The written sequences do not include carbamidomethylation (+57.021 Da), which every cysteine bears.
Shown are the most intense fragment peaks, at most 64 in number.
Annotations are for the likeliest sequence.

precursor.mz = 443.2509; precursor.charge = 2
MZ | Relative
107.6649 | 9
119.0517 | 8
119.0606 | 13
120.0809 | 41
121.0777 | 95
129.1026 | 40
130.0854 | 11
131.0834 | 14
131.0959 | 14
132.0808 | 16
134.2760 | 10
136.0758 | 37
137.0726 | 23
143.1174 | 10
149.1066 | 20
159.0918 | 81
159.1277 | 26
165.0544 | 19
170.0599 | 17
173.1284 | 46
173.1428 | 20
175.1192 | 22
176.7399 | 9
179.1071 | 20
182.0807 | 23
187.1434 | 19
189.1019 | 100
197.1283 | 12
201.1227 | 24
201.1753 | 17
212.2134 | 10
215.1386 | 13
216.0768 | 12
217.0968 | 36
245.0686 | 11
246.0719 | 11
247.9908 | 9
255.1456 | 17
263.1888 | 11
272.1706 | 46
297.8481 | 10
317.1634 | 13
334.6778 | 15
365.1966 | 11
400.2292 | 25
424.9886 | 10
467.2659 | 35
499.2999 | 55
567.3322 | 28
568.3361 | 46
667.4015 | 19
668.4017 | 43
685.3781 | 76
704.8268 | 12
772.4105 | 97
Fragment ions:
* 175.1192 = y1+
* 272.1706 = y2+
* 400.2292 = y3+
* 499.2999 = y4+
* 685.3781 = y5+
* 772.4105 = y6+
* 201.1227 = b2+
* 255.1456 = y2-NH3+
* 334.6778 = y5-NH3++
* 173.1284 = a2+
* 159.0918 = immonium W
Ranked matches:
* ISWVQPR (confidence 99%)
PTMs: none; Chemical formula: C41H64N12O10; Calculated monoisotopic mass: 884.4868 Da; Intensity explained: 34%; Backbone bonds with an ion: 6 of 6; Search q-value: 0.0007; Source protein: PCI domain-containing protein (LOC112286395, A9SX33); Taxon: Physcomitrium patens

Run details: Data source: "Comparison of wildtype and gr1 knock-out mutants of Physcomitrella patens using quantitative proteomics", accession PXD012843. Source species: Physcomitrium patens. 15N metabolic labelling of protonema, mill homogenisation, SDS extraction, FASP tryptic digestion; nanoLC C18 50 cm gradient on Q Exactive Plus, positive mode, top-12 HCD data-dependent acquisition. The sample: material: protonema; treatment: high light; time: 1 h; mixed genotypes: wild type background (plastid roGFP2 sensor line) and gr1 knockout. Cleavage enzyme: trypsin. MS2 fragmentation method: HCD.